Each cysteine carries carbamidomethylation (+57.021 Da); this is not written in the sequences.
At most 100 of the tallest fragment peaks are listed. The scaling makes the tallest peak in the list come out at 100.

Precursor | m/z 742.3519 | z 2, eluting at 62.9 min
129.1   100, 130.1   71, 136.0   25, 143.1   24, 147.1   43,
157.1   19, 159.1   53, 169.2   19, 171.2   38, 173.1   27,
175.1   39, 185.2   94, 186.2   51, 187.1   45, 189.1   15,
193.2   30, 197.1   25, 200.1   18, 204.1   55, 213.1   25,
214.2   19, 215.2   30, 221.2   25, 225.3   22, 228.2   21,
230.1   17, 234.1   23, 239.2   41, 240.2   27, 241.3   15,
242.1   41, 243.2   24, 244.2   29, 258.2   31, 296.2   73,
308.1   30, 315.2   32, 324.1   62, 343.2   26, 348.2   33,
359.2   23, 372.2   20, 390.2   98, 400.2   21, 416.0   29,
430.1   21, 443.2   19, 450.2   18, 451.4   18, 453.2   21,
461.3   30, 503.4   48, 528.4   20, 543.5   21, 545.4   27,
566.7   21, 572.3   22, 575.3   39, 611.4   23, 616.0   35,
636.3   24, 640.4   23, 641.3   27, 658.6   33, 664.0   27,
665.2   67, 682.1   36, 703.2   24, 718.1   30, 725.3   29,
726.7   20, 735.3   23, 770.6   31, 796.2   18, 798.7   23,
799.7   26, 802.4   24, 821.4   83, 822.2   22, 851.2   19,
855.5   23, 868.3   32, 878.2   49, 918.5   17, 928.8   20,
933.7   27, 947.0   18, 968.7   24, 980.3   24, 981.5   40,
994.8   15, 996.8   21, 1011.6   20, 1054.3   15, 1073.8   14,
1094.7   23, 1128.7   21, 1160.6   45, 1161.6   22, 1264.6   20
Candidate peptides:
- HWDNEWLIGEGK | 99%
Chemical formula: C68H94N18O20; Mass error: +0.0 ppm; Backbone bonds with an ion: 7 of 11; Observed mass: 1482.689 Da
Ions assigned: 147.1 -> y1; 204.1 -> y2; 390.2 -> y4; 503.4 -> y5; 802.4 -> y7; 1160.6 -> y10; 324.1 -> b2; 868.3 -> b6; 981.5 -> b7; 1094.7 -> b8; 129.1 -> y1-H2O; 372.2 -> y4-H2O; 665.2 -> b5-NH3; 296.2 -> a2; 159.1 -> imm W; 1161.6 -> y10 iso1

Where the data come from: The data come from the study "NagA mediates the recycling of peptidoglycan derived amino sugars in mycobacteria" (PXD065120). The sample material stems from Mycolicibacterium smegmatis. enzyme=trypsin. Instrument | Orbitrap Fusion. The fragment scans are low resolution (about ±0.5 m/z).